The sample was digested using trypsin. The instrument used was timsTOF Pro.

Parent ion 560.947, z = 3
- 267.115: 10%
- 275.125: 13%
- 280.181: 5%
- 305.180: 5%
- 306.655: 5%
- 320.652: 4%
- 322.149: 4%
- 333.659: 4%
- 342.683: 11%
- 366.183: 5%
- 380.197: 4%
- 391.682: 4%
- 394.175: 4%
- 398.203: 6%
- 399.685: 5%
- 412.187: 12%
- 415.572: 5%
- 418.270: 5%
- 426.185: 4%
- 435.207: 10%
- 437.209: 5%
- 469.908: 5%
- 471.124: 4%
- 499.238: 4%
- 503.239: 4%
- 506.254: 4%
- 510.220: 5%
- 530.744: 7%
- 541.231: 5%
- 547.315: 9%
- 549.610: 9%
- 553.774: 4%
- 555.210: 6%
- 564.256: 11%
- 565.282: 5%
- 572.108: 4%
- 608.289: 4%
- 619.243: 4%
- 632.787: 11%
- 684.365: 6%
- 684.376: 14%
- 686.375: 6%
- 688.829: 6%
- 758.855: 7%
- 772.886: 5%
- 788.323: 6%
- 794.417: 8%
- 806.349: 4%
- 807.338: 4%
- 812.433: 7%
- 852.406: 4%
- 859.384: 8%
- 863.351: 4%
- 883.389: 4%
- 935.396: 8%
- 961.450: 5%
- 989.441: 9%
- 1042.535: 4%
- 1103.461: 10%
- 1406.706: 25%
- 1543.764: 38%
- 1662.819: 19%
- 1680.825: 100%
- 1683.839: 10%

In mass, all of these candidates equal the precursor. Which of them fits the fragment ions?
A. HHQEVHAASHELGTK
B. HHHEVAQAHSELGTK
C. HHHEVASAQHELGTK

Option C. The matched b and y ions number 10 for A, 10 for B and 16 for C.

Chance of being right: 99%
Labelled peaks: 305.180: y3, 418.270: y4, 547.315: y5, 684.365: y6, 342.683: y6++, 812.433: y7, 1406.706: y13, 1543.764: y14, 275.125: b2, 412.187: b3, 541.231: b4, 320.652: b5++, 399.685: b7++, 435.207: b8++, 499.238: b9++, 688.829: b12++, 794.417: y7-H2O, 398.203: y7-NH3++, 394.175: b3-H2O, 758.855: b14-H2O++, 1680.825: prec, 380.197: HEL internal, 503.239: HHEV internal